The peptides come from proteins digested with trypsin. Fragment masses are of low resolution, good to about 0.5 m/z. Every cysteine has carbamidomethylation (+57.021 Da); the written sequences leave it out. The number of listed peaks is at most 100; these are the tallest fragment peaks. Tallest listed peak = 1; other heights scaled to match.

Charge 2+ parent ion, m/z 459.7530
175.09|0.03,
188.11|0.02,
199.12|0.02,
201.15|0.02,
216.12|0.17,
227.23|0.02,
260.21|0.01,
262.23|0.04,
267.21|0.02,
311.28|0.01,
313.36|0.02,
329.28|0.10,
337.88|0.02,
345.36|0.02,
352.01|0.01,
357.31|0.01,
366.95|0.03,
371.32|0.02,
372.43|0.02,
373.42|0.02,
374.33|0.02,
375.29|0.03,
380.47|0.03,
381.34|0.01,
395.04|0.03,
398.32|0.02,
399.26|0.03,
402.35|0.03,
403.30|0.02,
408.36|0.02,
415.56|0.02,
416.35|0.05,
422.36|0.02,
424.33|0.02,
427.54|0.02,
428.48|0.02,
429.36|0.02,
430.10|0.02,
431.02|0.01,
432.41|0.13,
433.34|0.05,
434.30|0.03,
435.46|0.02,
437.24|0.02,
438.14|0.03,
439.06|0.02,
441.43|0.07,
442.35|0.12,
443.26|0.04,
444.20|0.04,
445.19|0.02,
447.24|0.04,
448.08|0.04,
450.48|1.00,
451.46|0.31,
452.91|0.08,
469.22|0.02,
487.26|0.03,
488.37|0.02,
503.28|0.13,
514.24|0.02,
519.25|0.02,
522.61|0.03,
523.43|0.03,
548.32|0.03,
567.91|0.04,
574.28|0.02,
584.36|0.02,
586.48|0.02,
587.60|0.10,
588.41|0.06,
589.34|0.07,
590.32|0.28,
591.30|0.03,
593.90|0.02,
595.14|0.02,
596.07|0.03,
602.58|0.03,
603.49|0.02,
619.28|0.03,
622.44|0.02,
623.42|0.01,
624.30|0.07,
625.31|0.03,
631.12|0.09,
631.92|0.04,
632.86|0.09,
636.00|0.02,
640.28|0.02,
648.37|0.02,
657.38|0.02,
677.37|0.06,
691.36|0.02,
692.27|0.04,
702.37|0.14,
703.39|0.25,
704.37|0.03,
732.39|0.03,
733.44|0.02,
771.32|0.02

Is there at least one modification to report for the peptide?
None.

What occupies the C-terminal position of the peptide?
Arginine (R)

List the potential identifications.
  TNLSAGLSR (prob. 99%)

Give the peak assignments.
175.09 y1; 199.12 b2-NH3; 216.12 b2; 262.23 y2; 329.28 b3; 375.29 y3; 399.26 b4-NH3; 416.35 b4; 432.41 y4; 433.34 y4 13C; 450.48 precursor-H2O²⁺; 487.26 b5; 503.28 y5; 590.32 y6; 591.30 y6 13C; 703.39 y7; 704.37 y7 13C

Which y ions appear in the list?
y1, y2, y3, y4, y5, y6 and y7.

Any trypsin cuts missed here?
It has none.

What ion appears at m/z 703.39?
The ion observed at m/z 703.39 is y7. It represents the last 7 residues (LSAGLSR), charge 1+.